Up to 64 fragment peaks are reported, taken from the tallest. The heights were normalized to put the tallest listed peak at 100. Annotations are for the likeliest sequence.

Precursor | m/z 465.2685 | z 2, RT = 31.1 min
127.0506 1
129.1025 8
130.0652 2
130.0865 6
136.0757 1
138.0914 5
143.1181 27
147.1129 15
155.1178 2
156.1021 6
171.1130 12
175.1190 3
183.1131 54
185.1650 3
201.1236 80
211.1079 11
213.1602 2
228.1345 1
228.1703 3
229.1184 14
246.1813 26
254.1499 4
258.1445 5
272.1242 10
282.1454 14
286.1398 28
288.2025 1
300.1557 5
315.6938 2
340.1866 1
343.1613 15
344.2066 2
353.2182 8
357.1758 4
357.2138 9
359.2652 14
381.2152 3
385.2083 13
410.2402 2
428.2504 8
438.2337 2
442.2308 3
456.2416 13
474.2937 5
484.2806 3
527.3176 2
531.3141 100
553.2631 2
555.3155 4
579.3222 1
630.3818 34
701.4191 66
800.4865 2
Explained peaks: 129.10: y_1-H2O; 130.09: y_1-NH3; 143.12: int. VA-CO; 147.11: y_1; 171.11: int. VA; 185.17: int. IV-CO; 201.12: a_2; 211.11: b_2-H2O; 213.16: int. IV; 228.13: int. AVG; 228.17: y_2-H2O; 229.12: b_2; 246.18: y_2; 272.12: int. VGD; 282.15: b_3-H2O; 286.14: int. GDI; 300.16: b_3; 315.69: y_6 2+; 343.16: int. AVGD; 359.27: y_3; 381.22: b_4-H2O; 385.21: int. VGDI; 428.25: a_5; 438.23: b_5-H2O; 456.24: b_5; 474.29: y_4; 531.31: y_5; 553.26: b_6-H2O; 630.38: y_6; 701.42: y_7; 800.49: y_8
Possible identities:
1. EVAVGDIVK, 99%
Mods: none; Monoisotopic mass: 928.5229 Da; Mass error: -0.5 ppm; Cleavages seen: 8 of 8; Species: Homo sapiens; Measured neutral mass: 928.522 Da; Residues whose order the peaks leave open: none

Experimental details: Material from Homo sapiens was analysed. The study quantifies dehydroalanine and dehydrobutyrine modifications on human lens proteins as a function of donor age and age-related nuclear cataract. Lenses from donors of different age groups, with or without cataract, were dissected into regions and fractionated by solubility before label-free proteomics. Recorded for this sample: material: lens fiber cells; extract: urea-insoluble fraction. Proteolysis was carried out with trypsin. Spectra were acquired by HCD fragmentation; the instrument was Q Exactive.